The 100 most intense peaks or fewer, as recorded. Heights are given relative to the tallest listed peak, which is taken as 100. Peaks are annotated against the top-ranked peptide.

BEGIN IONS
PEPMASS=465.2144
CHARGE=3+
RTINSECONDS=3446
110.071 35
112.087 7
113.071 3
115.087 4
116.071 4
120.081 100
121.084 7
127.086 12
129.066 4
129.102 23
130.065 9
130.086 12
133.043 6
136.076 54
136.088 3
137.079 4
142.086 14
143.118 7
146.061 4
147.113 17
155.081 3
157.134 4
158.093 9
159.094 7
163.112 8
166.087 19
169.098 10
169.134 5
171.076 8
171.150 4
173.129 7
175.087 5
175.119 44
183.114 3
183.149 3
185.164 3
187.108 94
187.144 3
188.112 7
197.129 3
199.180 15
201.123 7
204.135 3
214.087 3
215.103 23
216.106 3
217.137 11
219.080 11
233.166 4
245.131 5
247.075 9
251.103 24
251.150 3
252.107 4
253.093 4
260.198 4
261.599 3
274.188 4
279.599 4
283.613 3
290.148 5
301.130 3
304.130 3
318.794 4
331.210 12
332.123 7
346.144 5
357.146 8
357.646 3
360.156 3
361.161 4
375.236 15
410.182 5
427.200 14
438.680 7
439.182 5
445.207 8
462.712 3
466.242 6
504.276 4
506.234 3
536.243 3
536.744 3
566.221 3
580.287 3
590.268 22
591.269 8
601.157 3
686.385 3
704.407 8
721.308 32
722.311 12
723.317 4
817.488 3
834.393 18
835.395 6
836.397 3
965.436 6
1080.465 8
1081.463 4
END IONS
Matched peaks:
175.119 → y1 +R
290.148 → y2 +D
427.200 → y3 +H
590.268 → y4 +Y
721.308 → y5 +M
361.161 → y5^2+
834.393 → y6 +L
965.436 → y7 +M
1080.465 → y8 +D
215.103 → b2 +DV
158.093 → y1-NH3
410.182 → y3-NH3
187.108 → a2
346.144 → int(VDM)
360.156 → int(DML)
110.071 → imm H
112.087 → imm R-NH3
136.076 → imm Y
137.079 → imm Y iso1
188.112 → a2 iso1
216.106 → b2 iso1
591.269 → y4 iso1
722.311 → y5 iso1
723.317 → y5 iso2
835.395 → y6 iso1
836.397 → y6 iso2
1081.463 → y8 iso1
Sequence: DVVDMLMYHDR - 0.99
Modifications: none | Theoretical neutral mass: 1392.6166 Da | Precursor error: +3.4 ppm | Matched intensity: 44% | Bond coverage: 9 of 10 | Source protein: Alpha-1,4 glucan phosphorylase (PYGB, G1SIB9) | Organism: Oryctolagus cuniculus | Precursor neutral mass: 1392.621 Da | Order not shown by the fragments: D1-V2

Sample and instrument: The material is from Oryctolagus cuniculus. Sample details: material: brain-derived extracellular vesicles. The protease here was trypsin. Acquisition instrument: Orbitrap Exploris 240.